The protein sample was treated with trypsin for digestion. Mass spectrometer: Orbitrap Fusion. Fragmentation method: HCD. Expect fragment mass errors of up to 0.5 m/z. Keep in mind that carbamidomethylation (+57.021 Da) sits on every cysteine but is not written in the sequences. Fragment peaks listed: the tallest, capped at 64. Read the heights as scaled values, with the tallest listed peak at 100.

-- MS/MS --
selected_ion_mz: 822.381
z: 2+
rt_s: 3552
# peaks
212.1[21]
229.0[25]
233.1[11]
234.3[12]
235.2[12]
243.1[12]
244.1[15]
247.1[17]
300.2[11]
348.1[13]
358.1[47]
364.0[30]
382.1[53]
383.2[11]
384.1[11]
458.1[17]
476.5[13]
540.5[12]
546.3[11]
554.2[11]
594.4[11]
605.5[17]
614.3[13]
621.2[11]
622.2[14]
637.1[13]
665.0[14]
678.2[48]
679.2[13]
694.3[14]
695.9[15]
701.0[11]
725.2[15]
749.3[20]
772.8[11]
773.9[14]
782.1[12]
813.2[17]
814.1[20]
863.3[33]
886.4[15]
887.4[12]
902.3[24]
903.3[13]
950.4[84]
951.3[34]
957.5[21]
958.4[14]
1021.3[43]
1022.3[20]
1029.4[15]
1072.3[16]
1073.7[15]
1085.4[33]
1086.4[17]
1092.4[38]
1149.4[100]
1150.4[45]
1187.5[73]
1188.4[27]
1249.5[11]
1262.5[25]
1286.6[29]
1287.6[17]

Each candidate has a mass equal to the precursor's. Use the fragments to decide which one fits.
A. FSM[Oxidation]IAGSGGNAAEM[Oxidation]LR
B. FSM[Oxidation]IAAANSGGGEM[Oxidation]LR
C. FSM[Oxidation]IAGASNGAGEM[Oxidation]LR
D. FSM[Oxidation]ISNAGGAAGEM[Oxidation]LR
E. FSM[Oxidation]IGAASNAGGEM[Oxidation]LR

Which one? E, FSM[Oxidation]IGAASNAGGEM[Oxidation]LR. Matched fragment ions of the b and y series: 6 for A, 8 for B, 10 for C, 7 for D and 13 for E.

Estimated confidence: 99%
Peaks accounted for: 1149.4 -> y12, 950.4 -> y9, 382.1 -> b3, 678.2 -> y6, 1150.4 -> y12 iso1, 1021.3 -> y10, 1092.4 -> y11, 951.3 -> y9 iso1, 863.3 -> y8, 364.0 -> b3-H2O, 1262.5 -> y13, 1022.3 -> y10 iso1, 749.3 -> y7, 813.2 -> p-H2O 2+, 694.3 -> b7, 679.2 -> y6 iso1, 235.2 -> b2, 383.2 -> b3 iso1, 621.2 -> y5